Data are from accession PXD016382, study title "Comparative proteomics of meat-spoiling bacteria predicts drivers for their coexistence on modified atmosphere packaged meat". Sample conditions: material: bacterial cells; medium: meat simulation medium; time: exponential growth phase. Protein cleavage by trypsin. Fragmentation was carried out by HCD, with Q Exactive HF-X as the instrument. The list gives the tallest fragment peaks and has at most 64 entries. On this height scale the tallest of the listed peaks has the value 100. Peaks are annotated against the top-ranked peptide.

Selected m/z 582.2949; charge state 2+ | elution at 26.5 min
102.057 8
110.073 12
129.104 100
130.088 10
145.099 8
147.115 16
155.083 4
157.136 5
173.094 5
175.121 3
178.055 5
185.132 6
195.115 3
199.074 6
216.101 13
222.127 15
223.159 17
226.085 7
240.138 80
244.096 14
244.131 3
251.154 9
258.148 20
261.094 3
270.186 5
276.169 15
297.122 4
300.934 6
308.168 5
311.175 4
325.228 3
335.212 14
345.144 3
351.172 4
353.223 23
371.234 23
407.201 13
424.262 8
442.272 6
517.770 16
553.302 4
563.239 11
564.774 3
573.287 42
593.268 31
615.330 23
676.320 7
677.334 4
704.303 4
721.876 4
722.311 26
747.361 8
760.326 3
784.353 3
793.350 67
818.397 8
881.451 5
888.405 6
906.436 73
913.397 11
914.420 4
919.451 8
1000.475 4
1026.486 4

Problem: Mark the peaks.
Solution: 147.12 (y1 +K), 407.20 (y3 +ME), 593.27 (y5 +GE), 722.31 (y6 +E), 793.35 (y7 +A), 906.44 (y8 +L), 517.77 (y9²⁺ +K), 258.15 (b2 +EK), 371.23 (b3 +L), 442.27 (b4 +A), 129.10 (y1-H2O), 130.09 (y1-NH3), 704.30 (y6-H2O), 240.14 (b2-H2O), 353.22 (b3-H2O), 424.26 (b4-H2O), 553.30 (b5-H2O), 102.06 (a1), 573.29 (parent-H2O²⁺), 157.14 (internal LA-CO), 185.13 (internal LA), 261.09 (internal EM)

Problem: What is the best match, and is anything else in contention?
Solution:
1. EKLAEGEMEK	secure